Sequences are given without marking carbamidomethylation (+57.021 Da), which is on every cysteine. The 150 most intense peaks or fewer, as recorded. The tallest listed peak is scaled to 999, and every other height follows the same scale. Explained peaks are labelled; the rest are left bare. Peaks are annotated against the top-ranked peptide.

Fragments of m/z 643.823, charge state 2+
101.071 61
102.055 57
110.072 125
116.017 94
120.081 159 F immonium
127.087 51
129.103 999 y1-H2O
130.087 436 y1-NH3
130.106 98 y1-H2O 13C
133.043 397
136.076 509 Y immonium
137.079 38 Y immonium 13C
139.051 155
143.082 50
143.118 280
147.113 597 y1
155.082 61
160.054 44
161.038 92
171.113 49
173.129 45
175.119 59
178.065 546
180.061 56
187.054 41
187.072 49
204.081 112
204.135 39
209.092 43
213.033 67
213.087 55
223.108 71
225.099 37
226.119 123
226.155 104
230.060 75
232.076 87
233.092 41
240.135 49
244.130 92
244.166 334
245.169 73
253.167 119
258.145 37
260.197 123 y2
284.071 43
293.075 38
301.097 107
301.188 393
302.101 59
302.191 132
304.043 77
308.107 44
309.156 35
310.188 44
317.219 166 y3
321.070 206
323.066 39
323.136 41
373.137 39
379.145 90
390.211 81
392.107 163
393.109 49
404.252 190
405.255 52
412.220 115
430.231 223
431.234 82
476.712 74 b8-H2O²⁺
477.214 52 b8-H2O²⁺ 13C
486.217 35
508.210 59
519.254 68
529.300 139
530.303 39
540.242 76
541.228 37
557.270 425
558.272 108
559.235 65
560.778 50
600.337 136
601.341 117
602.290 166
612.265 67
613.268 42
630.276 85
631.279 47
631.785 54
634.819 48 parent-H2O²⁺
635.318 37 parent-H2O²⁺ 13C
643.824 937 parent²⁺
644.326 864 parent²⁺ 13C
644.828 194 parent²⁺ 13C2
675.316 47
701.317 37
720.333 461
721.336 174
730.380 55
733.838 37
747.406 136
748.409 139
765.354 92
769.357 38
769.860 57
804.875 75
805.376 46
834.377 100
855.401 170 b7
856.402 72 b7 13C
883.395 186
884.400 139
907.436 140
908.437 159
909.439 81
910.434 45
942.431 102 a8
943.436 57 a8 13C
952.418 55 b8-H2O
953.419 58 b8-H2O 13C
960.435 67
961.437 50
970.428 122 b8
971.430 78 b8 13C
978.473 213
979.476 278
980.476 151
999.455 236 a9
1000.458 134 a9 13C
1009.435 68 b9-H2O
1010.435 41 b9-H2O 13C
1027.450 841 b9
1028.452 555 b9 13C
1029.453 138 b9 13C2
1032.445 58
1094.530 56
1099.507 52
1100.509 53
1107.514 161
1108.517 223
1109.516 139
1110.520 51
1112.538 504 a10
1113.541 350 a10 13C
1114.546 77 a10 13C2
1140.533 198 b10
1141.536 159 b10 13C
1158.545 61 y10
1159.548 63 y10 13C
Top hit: KSFTNYNN(+0.98)GIK
Probability correct: 0.98
Share of listed intensity explained: 44%

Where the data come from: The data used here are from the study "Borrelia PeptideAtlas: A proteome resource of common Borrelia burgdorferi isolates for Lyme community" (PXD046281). Sample species: Borreliella burgdorferi. Experimental condition: run type: fraction series; strain: B31-5A4; extract: total proteome, high pH reversed-phase fractionation; fraction: fraction 11.